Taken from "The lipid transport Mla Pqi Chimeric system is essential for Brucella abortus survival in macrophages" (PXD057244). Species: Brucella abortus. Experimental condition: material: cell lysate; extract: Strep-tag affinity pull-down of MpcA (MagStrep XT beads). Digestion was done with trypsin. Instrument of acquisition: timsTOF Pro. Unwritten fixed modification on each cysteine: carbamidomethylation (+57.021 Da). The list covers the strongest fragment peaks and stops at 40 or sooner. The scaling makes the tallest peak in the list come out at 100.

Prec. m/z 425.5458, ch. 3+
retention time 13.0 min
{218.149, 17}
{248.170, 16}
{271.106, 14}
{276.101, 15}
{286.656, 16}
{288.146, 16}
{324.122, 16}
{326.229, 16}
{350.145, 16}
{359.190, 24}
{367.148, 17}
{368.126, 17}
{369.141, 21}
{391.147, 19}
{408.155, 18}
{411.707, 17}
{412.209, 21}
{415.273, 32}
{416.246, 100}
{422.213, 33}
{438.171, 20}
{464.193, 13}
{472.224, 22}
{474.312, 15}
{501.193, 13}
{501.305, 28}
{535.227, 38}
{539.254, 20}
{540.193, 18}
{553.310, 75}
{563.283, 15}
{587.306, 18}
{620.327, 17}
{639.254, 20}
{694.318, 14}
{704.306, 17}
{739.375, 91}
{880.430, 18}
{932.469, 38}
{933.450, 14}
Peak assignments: y4+ 416.25; y5+ +H 553.31; y7+ +AD 739.38; y9++ +GM[+15.9949] 472.22; b7-H2O+ 704.31; int(AGM[+15.9949]) 276.10; int(DHP) 350.15
Candidate peptides:
- FIAGM[+15.9949]ADHPATK (prob. 90%)
Modifications: oxidation on M5 | Molecular formula: C56H87N15O17S | Theoretical neutral mass: 1273.6125 Da | Error: +2.4 ppm | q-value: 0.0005 | Protein's organism: Brucella abortus | Observed mass: 1273.616 Da | Order taken from the database: F1-A3, G4-M5, A6-D7, P9-K12